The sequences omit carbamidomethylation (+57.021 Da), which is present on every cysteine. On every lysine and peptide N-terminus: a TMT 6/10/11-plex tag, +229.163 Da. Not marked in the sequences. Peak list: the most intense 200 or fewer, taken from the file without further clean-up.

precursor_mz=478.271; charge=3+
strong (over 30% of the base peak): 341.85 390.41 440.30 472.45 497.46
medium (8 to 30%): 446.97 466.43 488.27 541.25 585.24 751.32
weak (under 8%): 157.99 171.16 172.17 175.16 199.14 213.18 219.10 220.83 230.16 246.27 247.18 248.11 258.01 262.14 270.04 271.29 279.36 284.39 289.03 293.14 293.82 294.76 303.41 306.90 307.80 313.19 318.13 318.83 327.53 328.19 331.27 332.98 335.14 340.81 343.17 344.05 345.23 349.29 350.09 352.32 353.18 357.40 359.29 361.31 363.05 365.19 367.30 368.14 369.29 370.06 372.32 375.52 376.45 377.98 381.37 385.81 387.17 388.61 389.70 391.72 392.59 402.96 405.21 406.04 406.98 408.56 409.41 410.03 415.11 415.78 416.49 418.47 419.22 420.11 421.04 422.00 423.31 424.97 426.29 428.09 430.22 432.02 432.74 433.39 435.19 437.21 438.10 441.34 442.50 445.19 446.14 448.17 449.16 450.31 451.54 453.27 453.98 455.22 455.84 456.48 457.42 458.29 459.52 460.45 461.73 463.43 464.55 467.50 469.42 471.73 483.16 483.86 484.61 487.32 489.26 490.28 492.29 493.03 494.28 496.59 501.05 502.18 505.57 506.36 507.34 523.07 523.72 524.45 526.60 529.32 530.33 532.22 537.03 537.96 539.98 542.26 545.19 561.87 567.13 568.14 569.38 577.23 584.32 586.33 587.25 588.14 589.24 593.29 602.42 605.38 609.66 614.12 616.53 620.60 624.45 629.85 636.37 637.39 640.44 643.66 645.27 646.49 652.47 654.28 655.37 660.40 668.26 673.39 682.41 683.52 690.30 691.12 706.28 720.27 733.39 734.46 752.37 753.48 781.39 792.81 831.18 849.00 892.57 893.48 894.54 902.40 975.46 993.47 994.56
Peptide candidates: {"EEPPPLTPPAR": "almost certain"}
Chemical formula: C62[13C]4H106N15[15N]O19
Intensity explained: 79%
Bond coverage: 7 of 10
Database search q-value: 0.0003
Protein's organism: Homo sapiens
Assignments: {"220.83": "y4++", "271.29": "y5++", "341.85": "b4++", "343.17": "y3", "376.45": "y7++", "390.41": "b5++", "415.78": "y8-H2O++", "424.97": "y8++", "440.30": "y4", "441.34": "y4 isotope", "446.97": "b6++", "472.45": "precursor-H2O+++", "488.27": "b2", "489.26": "b2 isotope", "497.46": "b7++", "541.25": "y5", "542.26": "y5 isotope", "585.24": "b3", "586.33": "b3 isotope", "682.41": "b4", "683.52": "b4 isotope", "733.39": "y7-H2O", "751.32": "y7", "752.37": "y7 isotope", "892.57": "b6", "893.48": "b6 isotope", "993.47": "b7", "994.56": "b7 isotope"}

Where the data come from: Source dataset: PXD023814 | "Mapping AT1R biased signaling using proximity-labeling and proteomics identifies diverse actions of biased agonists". The sample material stems from Homo sapiens. Sample details: material: cells (streptavidin-enriched proximity-labeled proteins); genotype: doxycycline-inducible AT1R-APEX overexpression; extract: biotin-streptavidin enrichment; method: TMT multiplexed labeling, Orbitrap. Digestion protease: trypsin. Note that fragmentation was by CID. Low-resolution MS/MS; allow 0.5 m/z on fragment masses.